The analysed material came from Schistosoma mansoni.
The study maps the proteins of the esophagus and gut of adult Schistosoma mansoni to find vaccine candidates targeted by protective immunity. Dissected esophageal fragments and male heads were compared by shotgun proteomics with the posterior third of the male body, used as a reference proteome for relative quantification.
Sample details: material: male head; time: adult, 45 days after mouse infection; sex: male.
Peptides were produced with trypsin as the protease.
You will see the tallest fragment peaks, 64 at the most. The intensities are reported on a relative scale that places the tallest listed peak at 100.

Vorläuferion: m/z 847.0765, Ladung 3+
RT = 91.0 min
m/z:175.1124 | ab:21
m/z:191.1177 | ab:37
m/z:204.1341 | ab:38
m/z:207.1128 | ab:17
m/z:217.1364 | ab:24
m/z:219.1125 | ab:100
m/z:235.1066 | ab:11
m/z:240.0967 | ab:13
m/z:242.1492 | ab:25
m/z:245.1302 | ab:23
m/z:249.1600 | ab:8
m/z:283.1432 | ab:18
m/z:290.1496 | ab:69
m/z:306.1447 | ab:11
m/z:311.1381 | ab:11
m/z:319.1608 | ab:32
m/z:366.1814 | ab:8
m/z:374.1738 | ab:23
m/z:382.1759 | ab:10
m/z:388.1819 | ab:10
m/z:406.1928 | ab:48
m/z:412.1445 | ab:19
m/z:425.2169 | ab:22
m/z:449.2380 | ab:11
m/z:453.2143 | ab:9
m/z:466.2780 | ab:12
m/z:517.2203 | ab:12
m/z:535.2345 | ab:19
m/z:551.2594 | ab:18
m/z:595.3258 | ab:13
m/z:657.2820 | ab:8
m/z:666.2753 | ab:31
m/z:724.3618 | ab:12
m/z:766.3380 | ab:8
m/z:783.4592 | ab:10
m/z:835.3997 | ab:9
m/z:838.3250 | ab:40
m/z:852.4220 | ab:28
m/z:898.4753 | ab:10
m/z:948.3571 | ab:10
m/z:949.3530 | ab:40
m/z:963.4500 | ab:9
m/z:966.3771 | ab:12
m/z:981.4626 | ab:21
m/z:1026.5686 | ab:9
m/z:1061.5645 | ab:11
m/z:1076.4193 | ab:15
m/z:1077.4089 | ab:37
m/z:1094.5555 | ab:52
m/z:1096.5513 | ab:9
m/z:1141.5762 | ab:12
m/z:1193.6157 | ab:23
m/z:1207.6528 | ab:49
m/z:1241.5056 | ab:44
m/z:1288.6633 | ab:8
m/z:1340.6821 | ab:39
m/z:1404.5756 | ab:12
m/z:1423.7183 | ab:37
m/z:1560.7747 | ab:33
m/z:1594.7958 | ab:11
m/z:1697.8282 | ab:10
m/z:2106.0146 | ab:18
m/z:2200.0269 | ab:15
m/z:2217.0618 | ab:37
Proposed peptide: LQQFFNHHM[Oxidation]FVLEQEEYKR
Confidence in the match: 99%
Alternative assignments: none found
Mods: oxidation on M9
Formula: C116H167N31O32S
Calculated monoisotopic mass: 2538.2114 Da
Precursor mass error: -1.5 ppm
Share of listed intensity explained: 24%
Observed mass: 2538.208 Da
Stretches of unproven order: L1-Q2, Q3-M9, Y17-R19
What each peak is: 1094.56 (y8); 1340.68 (y10); 1423.72 (y11-CH4SO); 1560.77 (y12-CH4SO); 852.42 (y6); 242.15 (b2); 1193.62 (y9); 981.46 (y7); 2106.01 (y16-CH4SO); 595.33 (y4); 724.36 (y5); 466.28 (y3); 1697.83 (y13-CH4SO); 835.40 (y6-NH3); 963.45 (y7-H2O)